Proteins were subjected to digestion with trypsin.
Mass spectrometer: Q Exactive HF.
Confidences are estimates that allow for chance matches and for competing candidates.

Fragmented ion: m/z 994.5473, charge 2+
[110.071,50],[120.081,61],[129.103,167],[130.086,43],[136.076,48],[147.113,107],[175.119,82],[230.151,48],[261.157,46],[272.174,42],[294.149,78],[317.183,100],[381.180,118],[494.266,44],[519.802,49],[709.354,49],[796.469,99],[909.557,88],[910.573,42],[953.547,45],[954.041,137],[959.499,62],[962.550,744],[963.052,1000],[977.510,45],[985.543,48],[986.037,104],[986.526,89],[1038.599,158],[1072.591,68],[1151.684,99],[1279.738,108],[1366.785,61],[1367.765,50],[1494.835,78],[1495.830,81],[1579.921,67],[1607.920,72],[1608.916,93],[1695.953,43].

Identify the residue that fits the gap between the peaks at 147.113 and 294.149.
Spacing 147.036 -> methionine (M) with oxidation, residue mass 147.035.

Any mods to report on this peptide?
Yes. Modification entry: oxidation on M16.

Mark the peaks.
parent-CH4SO++ isotope	963.052
parent-CH4SO++	962.550
y1-H2O	129.103
b9	1038.599
y3	381.180
b11	1279.738
y1	147.113
parent-NH3++	986.037
y3-CH4SO	317.183
b7	796.469
b10	1151.684
b14 isotope	1608.916
b8	909.557
b13 isotope	1495.830
y2	294.149
b13	1494.835
b14	1607.920
a14	1579.921
b12	1366.785
b9++	519.802
y6	709.354
y2-CH4SO	230.151
parent-H2O++	985.543
y4	494.266
y1-NH3	130.086

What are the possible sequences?
1. RVLQGLEIELQSQLSM(+15.99)K (99%)

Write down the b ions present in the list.
b7, b8, b9, b10, b11, b12, b13 and b14.

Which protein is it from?
Keratin, type I cytoskeletal 16 (KRT16, P08779), residues 338 to 354.